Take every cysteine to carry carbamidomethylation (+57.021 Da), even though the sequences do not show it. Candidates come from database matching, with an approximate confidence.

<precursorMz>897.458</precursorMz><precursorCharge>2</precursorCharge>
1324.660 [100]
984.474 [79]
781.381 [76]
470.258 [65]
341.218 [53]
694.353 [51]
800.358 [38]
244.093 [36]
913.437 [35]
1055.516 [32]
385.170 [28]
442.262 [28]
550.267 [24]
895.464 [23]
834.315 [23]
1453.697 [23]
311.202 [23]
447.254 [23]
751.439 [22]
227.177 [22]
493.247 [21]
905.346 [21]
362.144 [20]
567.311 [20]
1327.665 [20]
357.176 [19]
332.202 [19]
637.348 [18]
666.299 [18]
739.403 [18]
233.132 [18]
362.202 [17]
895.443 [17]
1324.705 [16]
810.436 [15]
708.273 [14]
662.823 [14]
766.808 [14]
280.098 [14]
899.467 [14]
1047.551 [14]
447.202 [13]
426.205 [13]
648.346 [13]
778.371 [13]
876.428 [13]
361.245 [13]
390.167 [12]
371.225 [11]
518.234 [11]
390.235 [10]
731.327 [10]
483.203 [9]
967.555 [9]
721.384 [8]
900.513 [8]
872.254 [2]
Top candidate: IINEPTAAALSYGMTNK (0.99)
Mods: none | Chemical formula: C78H128N20O26S | Calculated monoisotopic mass: 1792.9029 Da | Explained intensity: 51% | Cleavages seen: 11 of 16 | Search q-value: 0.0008 | Measured neutral mass: 1792.901 Da
Peak identities:
ion	m/z
y13	1324.660
y9	984.474
b4	470.258
b3	341.218
y7	800.358
int NE	244.093
y8	913.437
y10	1055.516
a4	442.262
y5	550.267
y14	1453.697
b2	227.177
y4	493.247
b5	567.311
int INE	357.176
b7	739.403
y3	362.202
y8-H2O	895.443
b8	810.436
y13^2	662.823
b7-H2O	721.384

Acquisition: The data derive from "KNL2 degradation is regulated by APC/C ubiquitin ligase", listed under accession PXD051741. The sample material stems from Arabidopsis thaliana. Conditions of this sample: extract: IgG bead affinity purification, in-gel tryptic digest. enzyme=trypsin. Instrument: maXis.